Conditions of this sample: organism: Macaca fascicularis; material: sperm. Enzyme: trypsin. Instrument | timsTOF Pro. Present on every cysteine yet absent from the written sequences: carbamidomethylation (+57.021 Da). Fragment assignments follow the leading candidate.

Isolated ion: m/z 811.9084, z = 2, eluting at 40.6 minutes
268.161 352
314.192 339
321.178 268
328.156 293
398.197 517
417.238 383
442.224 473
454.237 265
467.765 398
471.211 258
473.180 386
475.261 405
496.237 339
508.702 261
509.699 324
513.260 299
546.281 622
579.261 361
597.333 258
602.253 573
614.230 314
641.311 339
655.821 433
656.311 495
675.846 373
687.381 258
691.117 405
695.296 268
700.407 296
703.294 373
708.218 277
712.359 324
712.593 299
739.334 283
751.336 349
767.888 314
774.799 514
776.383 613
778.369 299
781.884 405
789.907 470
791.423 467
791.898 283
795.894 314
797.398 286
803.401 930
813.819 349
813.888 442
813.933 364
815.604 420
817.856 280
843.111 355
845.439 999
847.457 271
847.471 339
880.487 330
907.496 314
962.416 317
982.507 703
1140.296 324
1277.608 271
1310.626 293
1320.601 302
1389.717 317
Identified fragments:
417.238: y3 +LER
546.281: y4 +E
845.439: y6 +WL
982.507: y7 +H
1310.626: y10 +EAQ
655.821: y10^2
712.359: y11^2 +L
776.383: y12^2 +Q
442.224: b4
513.260: b5 +A
641.311: b6 +Q
778.369: b7 +H
767.888: y12-17^2
496.237: b5-17
803.401: precursor-17^2
Interpretation: AQLEAQHWLELER 99%
Calculated mass: 1621.8213 Da
Error: -11.7 ppm
Bond coverage: 9 of 12
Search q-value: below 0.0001